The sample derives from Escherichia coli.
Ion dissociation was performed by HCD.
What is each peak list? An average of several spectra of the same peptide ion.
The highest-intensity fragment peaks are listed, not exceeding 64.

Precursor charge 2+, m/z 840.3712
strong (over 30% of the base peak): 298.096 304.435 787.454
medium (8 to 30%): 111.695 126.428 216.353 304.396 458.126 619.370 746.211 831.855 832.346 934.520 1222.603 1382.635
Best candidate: C(cam)HC(cam)C(cam)QFPAPLRPH [0.90]
Molecular formula: C71H106N24O18S3
Monoisotopic mass: 1678.7279 Da
Intensity explained: 79%
Bond coverage: 5 of 12
Protein's organism: Escherichia coli
Order taken from the database: C1-H2, C4-Q5, P7-A8, P9-H13
Ions assigned: {"298.096": "b2", "458.126": "b3", "619.370": "y5", "746.211": "b5", "787.454": "y7", "831.855": "parent-17(2+)", "832.346": "parent-17(2+) M+1", "934.520": "y8", "1222.603": "y10", "1382.635": "y11"}